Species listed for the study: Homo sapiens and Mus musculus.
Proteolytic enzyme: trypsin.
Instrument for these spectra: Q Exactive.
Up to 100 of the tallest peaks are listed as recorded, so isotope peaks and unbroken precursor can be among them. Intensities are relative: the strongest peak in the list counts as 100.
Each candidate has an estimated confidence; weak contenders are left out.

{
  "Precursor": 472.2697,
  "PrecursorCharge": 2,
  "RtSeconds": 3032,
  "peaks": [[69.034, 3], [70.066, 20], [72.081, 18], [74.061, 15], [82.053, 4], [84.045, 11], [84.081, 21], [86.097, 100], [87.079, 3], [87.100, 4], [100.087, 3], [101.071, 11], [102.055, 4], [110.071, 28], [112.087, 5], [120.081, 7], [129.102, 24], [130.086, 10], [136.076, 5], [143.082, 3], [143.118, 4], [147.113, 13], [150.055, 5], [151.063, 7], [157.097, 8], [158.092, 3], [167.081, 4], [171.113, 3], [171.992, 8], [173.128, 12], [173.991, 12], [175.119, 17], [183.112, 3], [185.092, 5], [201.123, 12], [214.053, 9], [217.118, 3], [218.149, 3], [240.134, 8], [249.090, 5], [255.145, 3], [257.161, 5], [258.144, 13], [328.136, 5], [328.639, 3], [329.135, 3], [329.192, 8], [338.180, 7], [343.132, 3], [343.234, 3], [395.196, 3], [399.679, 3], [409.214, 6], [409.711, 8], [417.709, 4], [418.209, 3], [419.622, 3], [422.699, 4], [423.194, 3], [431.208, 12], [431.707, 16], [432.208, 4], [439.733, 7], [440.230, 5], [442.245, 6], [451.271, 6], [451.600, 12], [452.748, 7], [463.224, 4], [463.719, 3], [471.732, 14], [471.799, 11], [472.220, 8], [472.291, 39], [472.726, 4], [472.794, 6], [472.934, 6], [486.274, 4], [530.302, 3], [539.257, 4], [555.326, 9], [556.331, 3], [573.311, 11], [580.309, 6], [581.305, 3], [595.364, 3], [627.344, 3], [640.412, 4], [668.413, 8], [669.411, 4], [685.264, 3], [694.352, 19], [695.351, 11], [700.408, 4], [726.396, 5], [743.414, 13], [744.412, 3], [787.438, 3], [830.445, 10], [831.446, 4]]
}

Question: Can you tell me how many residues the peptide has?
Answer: 9 amino acid residues.

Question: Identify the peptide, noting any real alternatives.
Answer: LSGLSR[Deamidated]GPR - fairly confident, 90%

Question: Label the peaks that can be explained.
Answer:
- 175.119: y1
- 329.192: y3
- 486.274: y4
- 573.311: y5
- 743.414: y7
- 830.445: y8
- 201.123: b2
- 258.144: b3
- 158.092: y1-NH3
- 255.145: y2-NH3
- 183.112: b2-H2O
- 240.134: b3-H2O
- 173.128: a2
- 70.066: Imm-P
- 86.097: Imm-L/I
- 112.087: Imm-R-NH3
- 87.100: Imm-L/I 13C
- 744.412: y7 13C
- 831.446: y8 13C

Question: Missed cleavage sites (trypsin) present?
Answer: No missed cleavages.